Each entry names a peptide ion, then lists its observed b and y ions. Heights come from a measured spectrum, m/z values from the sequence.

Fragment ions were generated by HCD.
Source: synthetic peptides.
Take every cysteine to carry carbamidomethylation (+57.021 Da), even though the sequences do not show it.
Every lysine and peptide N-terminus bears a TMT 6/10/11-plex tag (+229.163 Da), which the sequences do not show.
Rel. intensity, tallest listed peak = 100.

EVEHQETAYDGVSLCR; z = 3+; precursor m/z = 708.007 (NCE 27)
- 175.119,6 y1
- 335.150,4 y2
- 359.213,2 b1
- 362.695,20 b4++
- 426.724,80 b5++
- 448.234,5 y3
- 458.281,3 b2
- 491.246,100 b6++
- 535.266,22 y4
- 541.769,58 b7++
- 577.288,51 b8++
- 587.324,22 b3
- 634.334,6 y5
- 658.820,21 b9++
- 691.356,52 y6
- 699.820,7 y12++
- 716.333,45 b10++
- 724.383,44 b4
- 744.844,17 b11++
- 768.349,5 y13++
- 794.378,7 b12++
- 806.383,39 y7
- 837.894,3 b13++
- 852.441,3 b5
- 969.446,43 y8
- 974.451,2 b15++
- 981.484,3 b6
- 1040.483,22 y9
- 1141.531,23 y10
- 1270.573,14 y11
- 1398.632,3 y12

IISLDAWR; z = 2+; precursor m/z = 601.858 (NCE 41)
- 175.119,67 y1
- 343.254,49 b1
- 361.198,9 y2
- 432.235,100 y3
- 456.338,25 b2
- 543.370,27 b3
- 547.262,5 y4
- 656.454,11 b4
- 660.346,4 y5
- 747.378,15 y6
- 771.481,93 b5
- 842.518,22 b6
- 860.462,26 y7

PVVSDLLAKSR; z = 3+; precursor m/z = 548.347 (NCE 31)
- 175.119,4 y1
- 262.151,2 y2
- 310.208,1 y3++
- 345.727,1 y4++
- 402.269,2 y5++
- 426.291,3 b2
- 458.811,100 y6++
- 525.360,3 b3
- 559.840,3 y8++
- 609.374,3 y9++
- 619.409,1 y3
- 658.909,1 y10++
- 690.446,2 y4
- 691.445,3 b9++
- 727.419,36 b5
- 734.961,7 b10++
- 840.503,5 b6

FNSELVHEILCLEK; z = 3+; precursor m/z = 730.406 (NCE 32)
- 376.276,31 y1
- 505.318,20 y2
- 528.787,33 b7++
- 593.309,100 b8++
- 618.402,21 y3
- 635.855,21 y8++
- 649.851,50 b9++
- 706.393,23 b10++
- 707.356,10 b4
- 741.931,3 y10++
- 778.433,44 y4
- 786.408,11 b11++
- 820.440,19 b5
- 842.950,3 b12++
- 891.517,38 y5
- 919.509,39 b6
- 1004.601,18 y6
- 1056.568,3 b7
- 1133.644,11 y7
- 1185.610,2 b8
- 1270.703,3 y8

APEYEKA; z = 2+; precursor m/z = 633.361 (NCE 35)
- 301.207,95 b1
- 447.313,26 y2
- 483.261,14 y6++
- 527.303,12 b3
- 576.355,12 y3
- 588.837,12 b6++
- 690.366,5 b4
- 739.419,22 y4
- 819.409,14 b5
- 868.461,7 y5
- 965.514,100 y6

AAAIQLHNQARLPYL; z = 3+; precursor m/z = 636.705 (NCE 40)
- 132.102,2 y1
- 295.165,6 y2
- 301.207,13 b1
- 372.244,24 b2
- 392.218,9 y3
- 443.282,100 b3
- 467.787,4 b7++
- 505.302,2 y4
- 524.809,6 b8++
- 556.366,57 b4
- 588.838,4 b9++
- 624.357,3 b10++
- 661.403,3 y5
- 684.424,54 b5
- 702.407,6 b11++
- 732.440,6 y6
- 797.508,14 b6
- 860.499,9 y7
- 934.567,1 b7
- 974.542,21 y8
- 1111.601,10 y9
- 1224.685,3 y10
- 1352.743,1 y11

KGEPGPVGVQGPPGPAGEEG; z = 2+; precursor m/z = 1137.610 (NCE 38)
- 205.082,5 y2
- 334.124,1 y3
- 391.146,3 y4
- 559.236,43 y6
- 587.428,46 b1
- 616.257,14 y7
- 644.450,20 b2
- 704.422,35 b10++
- 713.310,54 y8
- 732.932,51 b11++
- 773.492,100 b3
- 781.459,5 b12++
- 810.363,77 y9
- 858.496,5 b14++
- 867.384,14 y10
- 870.545,6 b4
- 927.566,20 b5
- 1024.619,3 b6
- 1123.688,16 b7
- 1180.709,24 b8
- 1279.777,18 b9
- 1407.836,16 b10
- 1464.858,10 b11

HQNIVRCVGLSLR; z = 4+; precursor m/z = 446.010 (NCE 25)
- 175.119,20 y1
- 184.118,13 b1++
- 248.147,27 b2++
- 305.169,53 b3++
- 361.711,13 b4++
- 367.229,67 b1
- 375.235,33 y3
- 431.906,13 b9+++
- 480.774,20 y8++
- 488.319,13 y4
- 495.288,7 b2
- 530.308,100 y9++
- 545.341,33 y5
- 569.311,7 b7++
- 586.850,53 y10++
- 609.331,13 b3
- 643.872,60 y11++
- 647.356,27 b9++
- 707.901,13 y12++

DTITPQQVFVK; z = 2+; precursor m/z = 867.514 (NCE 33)
- 345.197,39 b1
- 376.276,66 y1
- 446.245,42 b2
- 475.344,29 y2
- 537.829,5 y7++
- 559.329,57 b3
- 588.353,5 y8++
- 622.413,45 y3
- 660.377,100 b4
- 721.481,17 y4
- 849.540,13 y5
- 885.488,10 b6
- 977.598,4 y6
- 1013.547,12 b7
- 1074.651,63 y7
- 1112.615,12 b8
- 1175.699,19 y8
- 1259.683,8 b9
- 1288.783,4 y9
- 1358.752,7 b10
- 1389.830,6 y10

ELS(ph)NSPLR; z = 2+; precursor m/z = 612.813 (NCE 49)
- 175.119,100 y1
- 288.203,4 y2
- 359.213,63 b1
- 385.256,23 y3
- 472.297,29 b2
- 586.331,6 y5

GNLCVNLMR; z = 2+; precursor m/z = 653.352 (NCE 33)
- 175.119,100 y1
- 287.192,23 b1
- 306.159,8 y2
- 401.235,32 b2
- 514.319,36 b3
- 632.355,22 y5
- 674.349,73 b4
- 773.418,30 b5
- 792.385,19 y6
- 887.461,95 b6
- 1000.545,55 b7
- 1019.513,9 y8

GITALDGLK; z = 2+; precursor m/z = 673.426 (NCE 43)
- 287.192,94 b1
- 376.276,70 y1
- 400.276,57 b2
- 489.360,12 y2
- 501.323,55 b3
- 546.381,100 y3
- 572.361,52 b4
- 661.408,20 y4
- 685.445,16 b5
- 774.492,10 y5
- 800.472,45 b6
- 845.529,8 y6
- 857.493,16 b7
- 946.577,8 y7
- 970.577,5 b8
- 1059.661,2 y8